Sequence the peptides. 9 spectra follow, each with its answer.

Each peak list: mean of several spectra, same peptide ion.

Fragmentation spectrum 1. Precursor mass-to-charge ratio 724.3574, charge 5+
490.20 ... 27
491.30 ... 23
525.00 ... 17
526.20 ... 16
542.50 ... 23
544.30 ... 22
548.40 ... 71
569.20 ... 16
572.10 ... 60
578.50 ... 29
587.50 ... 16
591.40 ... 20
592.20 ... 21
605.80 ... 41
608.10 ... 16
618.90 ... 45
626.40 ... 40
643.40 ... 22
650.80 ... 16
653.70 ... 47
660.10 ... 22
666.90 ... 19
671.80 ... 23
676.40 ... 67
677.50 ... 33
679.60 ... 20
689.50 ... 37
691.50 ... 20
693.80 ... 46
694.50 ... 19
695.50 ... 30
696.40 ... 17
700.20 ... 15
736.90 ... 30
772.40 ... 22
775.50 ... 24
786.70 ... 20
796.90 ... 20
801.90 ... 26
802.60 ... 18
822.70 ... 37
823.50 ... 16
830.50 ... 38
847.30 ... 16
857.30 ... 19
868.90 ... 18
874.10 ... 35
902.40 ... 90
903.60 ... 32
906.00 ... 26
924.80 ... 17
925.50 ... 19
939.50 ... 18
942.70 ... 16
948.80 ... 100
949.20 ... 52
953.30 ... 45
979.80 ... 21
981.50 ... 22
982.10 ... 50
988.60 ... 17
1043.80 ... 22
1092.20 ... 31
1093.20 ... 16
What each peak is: y7 676.40, y8 +V 775.50, y18++ 874.10, y19++ +G 902.40, y20++ +T 953.30, y21++ +A 988.60, b11++ 587.50, b15++ 786.70, b18+++ +AAT 605.80, b29+++ 948.80, y7 isotope 677.50
Putative IDs:
1. VETHNHPTAVSPFPGAATGSGGEIRDEGAVGQGSLSK (0.90)
Mods: none; Theoretical neutral mass: 3616.7506 Da; Matched intensity: 26%

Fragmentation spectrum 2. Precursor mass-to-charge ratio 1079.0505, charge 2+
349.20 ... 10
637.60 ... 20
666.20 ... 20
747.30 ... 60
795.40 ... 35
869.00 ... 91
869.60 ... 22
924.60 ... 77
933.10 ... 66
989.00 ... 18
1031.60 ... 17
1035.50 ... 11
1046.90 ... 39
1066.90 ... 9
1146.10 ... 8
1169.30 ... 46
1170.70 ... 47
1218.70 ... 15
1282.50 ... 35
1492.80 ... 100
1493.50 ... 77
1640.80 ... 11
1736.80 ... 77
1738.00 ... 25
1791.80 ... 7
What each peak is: y3 +TTK 349.20, y7 795.40, y10 +M[+15.9949]QV 1169.30, y11 +L 1282.50, y13 +PL 1492.80, y13++ 747.30, y15 +PF 1736.80, y15++ 869.00, y16++ +Q 933.10, b15-NH3 1791.80, y17-H2O++ or y17-NH3++ 989.00, y15 isotope 1738.00
Putative IDs:
1. YEQPFPLLM[+15.9949]QVFGEITTK (0.90)
Mods: oxidation on M9; Theoretical neutral mass: 2156.0864 Da; Matched intensity: 60%

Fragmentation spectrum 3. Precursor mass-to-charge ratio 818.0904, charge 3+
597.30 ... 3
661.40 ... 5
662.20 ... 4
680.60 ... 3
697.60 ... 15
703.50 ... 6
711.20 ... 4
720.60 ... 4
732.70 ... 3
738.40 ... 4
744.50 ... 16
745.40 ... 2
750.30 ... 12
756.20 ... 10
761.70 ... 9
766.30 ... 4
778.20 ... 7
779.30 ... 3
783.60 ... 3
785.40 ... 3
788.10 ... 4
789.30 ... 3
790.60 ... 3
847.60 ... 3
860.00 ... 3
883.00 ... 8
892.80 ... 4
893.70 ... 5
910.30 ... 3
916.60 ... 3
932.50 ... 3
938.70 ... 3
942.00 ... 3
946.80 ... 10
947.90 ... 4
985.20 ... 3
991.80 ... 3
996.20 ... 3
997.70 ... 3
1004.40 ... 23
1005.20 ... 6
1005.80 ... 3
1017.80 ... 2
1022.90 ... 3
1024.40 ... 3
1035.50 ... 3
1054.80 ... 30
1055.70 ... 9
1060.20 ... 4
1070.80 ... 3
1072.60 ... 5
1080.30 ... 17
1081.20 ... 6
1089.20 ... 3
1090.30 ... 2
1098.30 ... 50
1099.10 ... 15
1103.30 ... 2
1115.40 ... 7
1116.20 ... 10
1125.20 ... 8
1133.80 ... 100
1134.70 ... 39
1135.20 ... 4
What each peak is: y13++ 761.70, y16++ +QEL 946.80, y18++ +TD 1054.80, y19++ +S 1098.30, y20++ +A 1133.80, y20+++ 756.20, y17++ or a10 1004.40
Putative IDs:
1. SVASTDQELTVEERNLLSVAYK (0.90)
Mods: none; Theoretical neutral mass: 2451.2493 Da; Matched intensity: 42%

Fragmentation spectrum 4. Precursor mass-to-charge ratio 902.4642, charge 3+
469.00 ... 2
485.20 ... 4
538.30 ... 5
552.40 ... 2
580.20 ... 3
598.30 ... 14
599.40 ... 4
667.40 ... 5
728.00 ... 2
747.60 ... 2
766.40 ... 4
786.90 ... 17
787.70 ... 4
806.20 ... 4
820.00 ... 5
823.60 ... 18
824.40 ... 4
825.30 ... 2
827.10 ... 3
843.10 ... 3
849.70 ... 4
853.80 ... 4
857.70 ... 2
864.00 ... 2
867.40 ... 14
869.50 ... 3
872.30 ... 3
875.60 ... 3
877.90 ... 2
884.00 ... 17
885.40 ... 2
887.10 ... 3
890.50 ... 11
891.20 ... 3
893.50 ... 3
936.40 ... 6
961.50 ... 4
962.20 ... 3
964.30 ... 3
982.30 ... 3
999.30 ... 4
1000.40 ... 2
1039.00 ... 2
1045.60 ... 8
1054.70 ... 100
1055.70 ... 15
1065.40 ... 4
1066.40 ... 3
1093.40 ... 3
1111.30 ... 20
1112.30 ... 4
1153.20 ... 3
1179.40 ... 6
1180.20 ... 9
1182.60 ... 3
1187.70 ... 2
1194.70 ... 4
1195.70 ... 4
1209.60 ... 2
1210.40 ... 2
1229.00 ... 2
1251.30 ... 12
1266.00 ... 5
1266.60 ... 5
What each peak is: y4 538.30, y5 +E 667.40, y6 +V 766.40, y7 +G 823.60, y8 +I 936.40, y10 +EE 1194.70, y19++ 1054.70, y20++ +L 1111.30, y21+++ +H 786.90, b4 485.20, b5 +L 598.30, b8 +PSS 869.50, b11 +IEA 1182.60, b16++ 885.40, b21++ 1153.20, b22++ +L 1209.60, y19-H2O++ 1045.60, b5 isotope 599.40, y7 isotope 824.40
Putative IDs:
1. TFVHLPSSIEAEEAEEIGVEHLLR (0.99)
Mods: none; Theoretical neutral mass: 2704.3708 Da; Matched intensity: 53%

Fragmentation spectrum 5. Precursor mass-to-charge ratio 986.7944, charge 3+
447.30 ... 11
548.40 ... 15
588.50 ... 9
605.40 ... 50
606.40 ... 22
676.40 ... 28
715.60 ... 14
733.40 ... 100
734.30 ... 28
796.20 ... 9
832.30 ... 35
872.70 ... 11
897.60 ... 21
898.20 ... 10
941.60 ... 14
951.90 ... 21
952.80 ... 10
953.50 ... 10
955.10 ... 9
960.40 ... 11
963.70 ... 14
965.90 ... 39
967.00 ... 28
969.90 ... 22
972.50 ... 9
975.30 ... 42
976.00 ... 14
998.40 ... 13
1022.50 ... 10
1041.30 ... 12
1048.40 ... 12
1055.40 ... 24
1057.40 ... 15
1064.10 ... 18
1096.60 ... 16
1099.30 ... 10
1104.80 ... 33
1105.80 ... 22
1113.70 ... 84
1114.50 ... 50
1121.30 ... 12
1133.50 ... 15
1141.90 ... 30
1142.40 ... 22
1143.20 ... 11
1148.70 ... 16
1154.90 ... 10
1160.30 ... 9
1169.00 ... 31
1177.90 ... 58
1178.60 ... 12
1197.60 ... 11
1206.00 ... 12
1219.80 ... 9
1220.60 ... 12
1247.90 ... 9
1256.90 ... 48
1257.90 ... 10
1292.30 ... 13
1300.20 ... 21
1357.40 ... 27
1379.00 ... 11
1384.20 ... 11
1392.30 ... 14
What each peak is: y4 447.30, y5 +T 548.40, y6 +G 605.40, y7 +A 676.40, y8 +G 733.40, y9 +V 832.30, y13 1220.60, b8 960.40, b19++ 1064.10, b20++ +V 1113.70, b21++ +G 1141.90, b22++ +A 1177.90, b23++ +G 1206.00, b24++ +T 1256.90, b25++ +S 1300.20, b26++ +N 1357.40, y6 isotope 606.40, y8 isotope 734.30
Putative IDs:
1. YSHDNDLDVAYNAIFAM[+15.9949]GLVGAGTSNAR (0.90)
Mods: oxidation on M17; Theoretical neutral mass: 2957.3614 Da; Matched intensity: 45%

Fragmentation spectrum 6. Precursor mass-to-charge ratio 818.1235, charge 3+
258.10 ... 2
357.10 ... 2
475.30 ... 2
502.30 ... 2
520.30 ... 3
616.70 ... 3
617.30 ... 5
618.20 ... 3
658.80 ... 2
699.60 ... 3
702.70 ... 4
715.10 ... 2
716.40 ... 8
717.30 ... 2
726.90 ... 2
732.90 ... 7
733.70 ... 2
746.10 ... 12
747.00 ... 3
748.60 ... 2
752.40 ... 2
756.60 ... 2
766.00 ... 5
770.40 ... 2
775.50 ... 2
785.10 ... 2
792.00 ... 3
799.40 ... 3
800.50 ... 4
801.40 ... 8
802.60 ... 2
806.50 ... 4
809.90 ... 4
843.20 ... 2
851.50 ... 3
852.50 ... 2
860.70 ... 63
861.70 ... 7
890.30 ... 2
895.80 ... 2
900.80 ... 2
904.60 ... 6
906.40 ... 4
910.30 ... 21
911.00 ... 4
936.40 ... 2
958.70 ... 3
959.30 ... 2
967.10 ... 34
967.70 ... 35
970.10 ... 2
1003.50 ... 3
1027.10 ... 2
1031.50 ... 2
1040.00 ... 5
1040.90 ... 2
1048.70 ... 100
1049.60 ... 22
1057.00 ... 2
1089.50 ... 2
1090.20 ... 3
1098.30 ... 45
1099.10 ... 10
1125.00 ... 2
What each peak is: y13++ 702.70, y14++ +S 746.10, y16++ +TQ 860.70, y17++ +V 910.30, y18++ +N 967.10, y19++ +Y 1048.70, y20++ +V 1098.30, b5 520.30, b6-NH3 617.30, b7-NH3 716.40, b6-NH3 isotope 618.20, b7-NH3 isotope 717.30
Putative IDs:
1. TGVVYNVTQSSVGVLIYKVVGNR (0.90)
Mods: none; Theoretical neutral mass: 2451.3486 Da; Matched intensity: 59%

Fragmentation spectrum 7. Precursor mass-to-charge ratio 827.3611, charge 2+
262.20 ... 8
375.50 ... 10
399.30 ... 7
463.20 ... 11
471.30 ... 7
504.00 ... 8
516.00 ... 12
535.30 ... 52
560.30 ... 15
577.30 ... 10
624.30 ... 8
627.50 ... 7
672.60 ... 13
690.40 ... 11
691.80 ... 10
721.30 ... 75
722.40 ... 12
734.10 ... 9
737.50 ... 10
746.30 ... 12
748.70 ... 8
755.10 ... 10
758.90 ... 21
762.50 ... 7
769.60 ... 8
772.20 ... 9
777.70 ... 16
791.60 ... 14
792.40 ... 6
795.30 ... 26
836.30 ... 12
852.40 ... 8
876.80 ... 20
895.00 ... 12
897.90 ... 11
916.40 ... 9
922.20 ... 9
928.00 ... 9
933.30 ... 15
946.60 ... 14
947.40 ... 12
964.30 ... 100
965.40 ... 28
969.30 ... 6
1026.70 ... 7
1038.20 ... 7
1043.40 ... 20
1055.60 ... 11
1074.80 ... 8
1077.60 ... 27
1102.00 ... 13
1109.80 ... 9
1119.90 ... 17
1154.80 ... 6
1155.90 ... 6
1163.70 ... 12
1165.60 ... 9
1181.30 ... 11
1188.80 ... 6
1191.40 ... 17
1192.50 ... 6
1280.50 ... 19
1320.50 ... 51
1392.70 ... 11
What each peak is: y2 +SR 262.20, y4 +C[+57.0215]I 535.30, y5 +W 721.30, y6 +D 836.30, y7 +Q 964.30, y8 +I 1077.60, y9 +N 1191.40, y10 +E 1320.50, b3 +WM[+15.9949]E 463.20, b4 +N 577.30, b5 +I 690.40, b7 +QD 933.30, b10 +WC[+57.0215]I 1392.70, b7-NH3 916.40, y5 isotope 722.40, y7 isotope 965.40, y9 isotope 1192.50
Putative IDs:
1. WM[+15.9949]ENIQDWC[+57.0215]ISR (0.99)
Mods: oxidation on M2 and carbamidomethylation on C9; Theoretical neutral mass: 1652.7075 Da; Matched intensity: 47%

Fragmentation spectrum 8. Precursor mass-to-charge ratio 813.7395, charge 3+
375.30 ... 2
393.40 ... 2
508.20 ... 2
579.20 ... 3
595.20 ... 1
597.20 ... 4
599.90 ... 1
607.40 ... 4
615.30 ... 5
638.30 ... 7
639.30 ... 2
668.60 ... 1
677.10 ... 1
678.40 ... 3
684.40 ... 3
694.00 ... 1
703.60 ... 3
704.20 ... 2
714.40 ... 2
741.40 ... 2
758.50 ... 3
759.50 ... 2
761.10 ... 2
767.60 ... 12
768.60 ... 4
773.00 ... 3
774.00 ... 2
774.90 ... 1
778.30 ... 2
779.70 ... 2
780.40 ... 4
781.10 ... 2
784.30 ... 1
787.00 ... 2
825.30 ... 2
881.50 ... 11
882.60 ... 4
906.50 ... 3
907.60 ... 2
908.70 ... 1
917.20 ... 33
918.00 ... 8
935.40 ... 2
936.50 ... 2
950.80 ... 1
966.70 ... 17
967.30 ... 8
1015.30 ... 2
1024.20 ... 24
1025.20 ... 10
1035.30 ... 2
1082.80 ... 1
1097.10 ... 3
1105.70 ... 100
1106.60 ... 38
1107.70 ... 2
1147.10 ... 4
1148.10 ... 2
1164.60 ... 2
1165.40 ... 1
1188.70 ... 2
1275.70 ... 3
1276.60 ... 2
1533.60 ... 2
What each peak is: y8 935.40, y11 +SPR 1275.70, y11++ 638.30, y13++ +EE 767.60, y15++ +ID 881.50, y16++ +A 917.20, y17++ +V 966.70, y18++ +D 1024.20, y19++ +Y 1105.70, y20+++ +K 780.40, b3 +TKY 393.40, b5 +DV 607.40, b6 +A 678.40, b8 +ID 906.50, b20++ 1147.10, y13-H2O++ 758.50, b8 isotope 907.60, y11 isotope 1276.60
Putative IDs:
1. TKYDVAIDEESPRPGLQTYEK (0.99)
Mods: none; Theoretical neutral mass: 2438.1965 Da; Matched intensity: 61%

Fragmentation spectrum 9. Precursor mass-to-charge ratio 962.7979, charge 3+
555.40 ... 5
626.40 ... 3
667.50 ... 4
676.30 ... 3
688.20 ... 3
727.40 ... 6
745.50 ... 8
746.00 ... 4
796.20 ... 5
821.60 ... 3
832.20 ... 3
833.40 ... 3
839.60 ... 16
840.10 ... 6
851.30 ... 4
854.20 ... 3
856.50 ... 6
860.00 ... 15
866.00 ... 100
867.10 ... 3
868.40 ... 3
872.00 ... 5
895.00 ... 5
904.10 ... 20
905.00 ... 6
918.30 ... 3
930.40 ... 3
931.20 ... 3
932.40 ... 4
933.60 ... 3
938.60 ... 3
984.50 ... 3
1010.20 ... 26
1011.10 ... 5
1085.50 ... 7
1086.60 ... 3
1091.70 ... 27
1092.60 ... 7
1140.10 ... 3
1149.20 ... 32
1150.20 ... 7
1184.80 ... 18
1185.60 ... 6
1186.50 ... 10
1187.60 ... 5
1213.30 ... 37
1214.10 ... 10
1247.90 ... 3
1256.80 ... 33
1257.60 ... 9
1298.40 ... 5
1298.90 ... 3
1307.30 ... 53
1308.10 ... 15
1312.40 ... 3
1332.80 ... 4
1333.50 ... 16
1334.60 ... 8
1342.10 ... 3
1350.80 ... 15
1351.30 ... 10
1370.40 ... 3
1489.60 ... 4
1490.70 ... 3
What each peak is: y5 555.40, y6 +A 626.40, y7 +T 727.40, y8 +E 856.50, y9 +Q 984.50, y10 +T 1085.50, y11 +T 1186.50, y12 +F 1333.50, y14 +GV 1489.60, y14++ 745.50, y16++ +ST 839.60, y17++ +E 904.10, y19++ +VI 1010.20, y20++ +Y 1091.70, y21++ +D 1149.20, y22++ +A 1184.80, y23++ +G 1213.30, y24++ +S 1256.80, y25++ +T 1307.30, y26++ +S 1350.80, b8 868.40, y10 isotope 1086.60, y11 isotope 1187.60, y12 isotope 1334.60, y14 isotope 1490.70
Putative IDs:
1. WSTSGADYVIESTGVFTTQETASAHLK (0.99)
Mods: none; Theoretical neutral mass: 2885.3719 Da; Matched intensity: 56%

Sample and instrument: The origin of the sample is Schizosaccharomyces pombe. Ions fragmented via CID. Fragment m/z values are accurate only to about 0.5.